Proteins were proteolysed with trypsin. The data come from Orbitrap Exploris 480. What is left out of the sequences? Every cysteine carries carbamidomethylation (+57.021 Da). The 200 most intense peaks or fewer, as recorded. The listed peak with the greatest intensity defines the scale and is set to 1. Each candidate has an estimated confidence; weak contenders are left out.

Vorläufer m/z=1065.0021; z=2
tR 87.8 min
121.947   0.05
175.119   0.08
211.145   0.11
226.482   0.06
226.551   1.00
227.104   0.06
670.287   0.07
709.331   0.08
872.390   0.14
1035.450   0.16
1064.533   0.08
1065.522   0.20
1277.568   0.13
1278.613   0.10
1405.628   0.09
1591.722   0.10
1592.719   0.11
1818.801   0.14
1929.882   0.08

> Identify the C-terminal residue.
Arginine, R.

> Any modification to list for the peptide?
None.

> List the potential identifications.
* LPTPEWQELYYGTNFDR (confidence 99%)

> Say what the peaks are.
{"175.119": "y1", "211.145": "b2", "670.287": "int. PEWQE", "709.331": "y6", "872.390": "y7", "1035.450": "y8", "1277.568": "y10", "1405.628": "y11", "1591.722": "y12", "1592.719": "y12 isotope"}

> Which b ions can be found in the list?
b2.

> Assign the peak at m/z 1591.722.
m/z 1591.722 is assigned as y12, that is, the last 12 residues (WQELYYGTNFDR), charge 1+.

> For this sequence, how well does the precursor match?
Calculated m/z 1065.0024 implies an error of -0.2 ppm.

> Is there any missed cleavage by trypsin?
There are none.